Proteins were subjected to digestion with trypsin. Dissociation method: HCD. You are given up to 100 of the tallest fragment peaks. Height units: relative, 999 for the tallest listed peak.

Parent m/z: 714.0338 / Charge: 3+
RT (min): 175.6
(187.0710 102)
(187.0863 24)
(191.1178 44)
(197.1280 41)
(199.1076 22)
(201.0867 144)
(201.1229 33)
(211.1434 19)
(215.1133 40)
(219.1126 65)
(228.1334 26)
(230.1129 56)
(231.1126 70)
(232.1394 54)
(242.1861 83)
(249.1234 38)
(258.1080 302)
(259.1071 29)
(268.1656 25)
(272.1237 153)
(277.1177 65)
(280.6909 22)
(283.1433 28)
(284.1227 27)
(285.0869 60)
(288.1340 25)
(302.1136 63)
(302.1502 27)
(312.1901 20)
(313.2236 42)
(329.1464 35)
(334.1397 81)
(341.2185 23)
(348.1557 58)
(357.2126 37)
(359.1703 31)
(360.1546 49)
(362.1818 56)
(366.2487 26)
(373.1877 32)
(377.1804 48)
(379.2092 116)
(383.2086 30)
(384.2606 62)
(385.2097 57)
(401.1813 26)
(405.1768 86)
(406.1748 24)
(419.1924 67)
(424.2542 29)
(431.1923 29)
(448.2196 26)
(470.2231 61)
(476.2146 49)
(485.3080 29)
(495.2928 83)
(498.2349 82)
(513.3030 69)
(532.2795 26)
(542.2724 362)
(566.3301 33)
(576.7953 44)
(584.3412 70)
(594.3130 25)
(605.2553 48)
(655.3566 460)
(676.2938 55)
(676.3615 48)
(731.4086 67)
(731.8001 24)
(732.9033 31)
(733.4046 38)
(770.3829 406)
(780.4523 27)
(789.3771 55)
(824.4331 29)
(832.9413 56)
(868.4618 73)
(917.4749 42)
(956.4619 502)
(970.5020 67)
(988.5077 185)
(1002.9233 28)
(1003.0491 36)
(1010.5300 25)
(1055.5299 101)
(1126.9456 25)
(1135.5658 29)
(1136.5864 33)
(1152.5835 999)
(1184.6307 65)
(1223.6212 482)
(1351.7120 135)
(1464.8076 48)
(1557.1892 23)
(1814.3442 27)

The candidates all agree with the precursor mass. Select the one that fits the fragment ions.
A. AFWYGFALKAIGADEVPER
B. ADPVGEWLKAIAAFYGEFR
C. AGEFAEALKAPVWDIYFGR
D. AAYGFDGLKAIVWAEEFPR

Selected: C, AGEFAEALKAPVWDIYFGR.

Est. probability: 98%
Annotated peaks: internal-GE 187.0710 | internal-FA-CO 191.1178 | internal-PV 197.1280 | internal-AE 201.0867 | y2-NH3 215.1133 | internal-FA 219.1126 | a3 230.1129 | y2 232.1394 | internal-LK 242.1861 | internal-EF-CO 249.1234 | b3 258.1080 | internal-EF-H2O 259.1071 | internal-APV 268.1656 | internal-AEA 272.1237 | internal-EF 277.1177 | internal-WD 302.1136 | internal-ALK 313.2236 | internal-GEF 334.1397 | internal-EFA 348.1557 | y3-NH3 362.1818 | y6-NH3 2+ 377.1804 | y3 379.2092 | internal-PVW 383.2086 | internal-ALKA 384.2606 | internal-AEAL 385.2097 | internal-VWD 401.1813 | b4 405.1768 | internal-FAEA 419.1924 | a5 448.2196 | y7-NH3 2+ 470.2231 | b5 476.2146 | internal-PVWD 498.2349 | y4 542.2724 | y9 2+ 576.7953 | b6 605.2553 | y5 655.3566 | b7 676.2938 | y11 2+ 676.3615 | y12 2+ 732.9033 | y12 2+ isotope 733.4046 | y6 770.3829 | b8 789.3771 | y14-NH3 2+ 824.4331 | y14 2+ 832.9413 | y15 2+ 868.4618 | b9 917.4749 | y7 956.4619 | b10-H2O 970.5020 | b10 988.5077 | y8 1055.5299 | y9-NH3 1135.5658 | y9 1152.5835 | b12 1184.6307 | y10 1223.6212 | y11 1351.7120 | y12 1464.8076